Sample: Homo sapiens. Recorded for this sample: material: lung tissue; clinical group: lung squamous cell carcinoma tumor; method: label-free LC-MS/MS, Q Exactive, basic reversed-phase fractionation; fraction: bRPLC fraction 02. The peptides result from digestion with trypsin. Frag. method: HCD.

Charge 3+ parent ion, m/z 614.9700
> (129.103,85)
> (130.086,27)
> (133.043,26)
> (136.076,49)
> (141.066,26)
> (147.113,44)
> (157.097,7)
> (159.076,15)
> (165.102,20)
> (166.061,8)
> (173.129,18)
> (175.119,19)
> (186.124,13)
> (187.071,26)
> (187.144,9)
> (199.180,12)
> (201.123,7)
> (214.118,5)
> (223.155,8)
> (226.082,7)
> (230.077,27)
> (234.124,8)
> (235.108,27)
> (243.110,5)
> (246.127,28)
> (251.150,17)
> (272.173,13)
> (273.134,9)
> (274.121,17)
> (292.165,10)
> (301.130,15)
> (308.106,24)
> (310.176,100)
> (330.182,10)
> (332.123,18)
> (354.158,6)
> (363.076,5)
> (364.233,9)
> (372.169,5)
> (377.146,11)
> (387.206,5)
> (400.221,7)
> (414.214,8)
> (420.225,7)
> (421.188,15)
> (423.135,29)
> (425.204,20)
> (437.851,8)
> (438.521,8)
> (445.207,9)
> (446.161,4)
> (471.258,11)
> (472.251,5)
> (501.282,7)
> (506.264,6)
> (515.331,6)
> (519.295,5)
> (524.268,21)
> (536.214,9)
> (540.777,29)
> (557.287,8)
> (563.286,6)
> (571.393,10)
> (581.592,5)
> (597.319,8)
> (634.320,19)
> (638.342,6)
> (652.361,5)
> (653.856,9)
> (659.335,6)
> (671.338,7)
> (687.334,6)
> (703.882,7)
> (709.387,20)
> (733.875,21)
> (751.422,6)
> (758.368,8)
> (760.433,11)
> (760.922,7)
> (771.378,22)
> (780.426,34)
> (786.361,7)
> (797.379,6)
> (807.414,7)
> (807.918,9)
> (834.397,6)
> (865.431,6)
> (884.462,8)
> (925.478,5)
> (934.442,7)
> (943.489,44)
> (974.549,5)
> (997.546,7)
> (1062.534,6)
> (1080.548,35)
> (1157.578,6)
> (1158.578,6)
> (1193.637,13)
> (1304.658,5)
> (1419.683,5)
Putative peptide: [+43.0058]-ADFC[+57.0215]IIHYAGKVDYK, probability 90%
Mods: carbamylation on the N-terminus and carbamidomethylation on C4
Molecular formula: C84H123N21O24S
Mass error: +6.0 ppm
Observed mass: 1841.888 Da
Labelled peaks: 310.176 [y2], 129.103 [y1-H2O], 136.076 [Imm-Y], 147.113 [y1], 943.489 [y8], 1080.548 [y9], 780.426 [y7], 540.777 [y9++], 423.135 [internal-DFC[+57.0215]], 130.086 [y1-NH3], 230.077 [b2], 133.043 [Imm-C(cam)], 733.875 [y12++], 524.268 [y4], 425.204 [y3], 709.387 [y6], 421.188 [internal-FC[+57.0215]I], 1193.637 [y10], 377.146 [b3], 292.165 [y2-H2O], 536.214 [internal-DFC[+57.0215]I], 807.918 [y13++ iso1], 364.233 [internal-IIH], 653.856 [y11++], 597.319 [y10++], 414.214 [internal-IHY], 420.225 [internal-YAGK], 807.414 [y13++], 400.221 [internal-GKVD], 1062.534 [y9-H2O], 506.264 [y4-H2O], 372.169 [internal-HYA], 472.251 [y8++], 652.361 [y5], 925.478 [y8-H2O], 387.206 [internal-C[+57.0215]II]